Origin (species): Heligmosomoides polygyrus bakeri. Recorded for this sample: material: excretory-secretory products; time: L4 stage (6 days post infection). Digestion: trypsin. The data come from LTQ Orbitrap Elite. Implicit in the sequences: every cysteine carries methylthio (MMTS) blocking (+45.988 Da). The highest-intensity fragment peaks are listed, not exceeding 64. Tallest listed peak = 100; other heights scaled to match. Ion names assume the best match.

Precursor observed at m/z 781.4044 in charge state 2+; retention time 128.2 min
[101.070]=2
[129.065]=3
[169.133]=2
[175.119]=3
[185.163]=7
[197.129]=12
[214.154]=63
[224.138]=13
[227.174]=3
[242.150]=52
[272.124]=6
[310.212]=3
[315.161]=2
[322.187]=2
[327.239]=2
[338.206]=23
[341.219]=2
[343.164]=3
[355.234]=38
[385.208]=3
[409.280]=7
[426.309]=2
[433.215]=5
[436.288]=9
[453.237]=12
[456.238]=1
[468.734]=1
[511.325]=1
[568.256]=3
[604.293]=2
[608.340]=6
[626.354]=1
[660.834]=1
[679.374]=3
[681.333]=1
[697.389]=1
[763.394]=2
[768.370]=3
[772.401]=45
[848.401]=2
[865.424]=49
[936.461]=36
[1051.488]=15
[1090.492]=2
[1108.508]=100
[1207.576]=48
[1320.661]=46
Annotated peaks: 1108.508 is y10; 214.154 is a2; 242.150 is b2; 865.424 is y7; 1207.576 is y11; 1320.661 is y12; 772.401 is precursor-H2O^2; 355.234 is b3; 936.461 is y8; 338.206 is b3-NH3; 1051.488 is y9; 224.138 is b2-H2O; 436.288 is b4-H2O; 608.340 is b6-H2O; 272.124 is int VGD; 433.215 is y7^2; 385.208 is int LVGD; 568.256 is y4; 768.370 is y6; 175.119 is y1; 679.374 is b7-H2O; 227.174 is int IL; 1090.492 is y10-H2O; 101.070 is a1; 604.293 is y11^2; 327.239 is a3; 322.187 is y2; 848.401 is y7-NH3; 697.389 is b7; 681.333 is y5; 511.325 is b5; 468.734 is y8^2; 626.354 is b6; 660.834 is y12^2
Candidate: QILVGDAPSLDMFR
Estimated probability: 99%
Theoretical neutral mass: 1560.7970 Da | Matched intensity: 91% | Bonds covered: 11 of 13 | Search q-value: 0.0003 | Precursor neutral mass: 1560.794 Da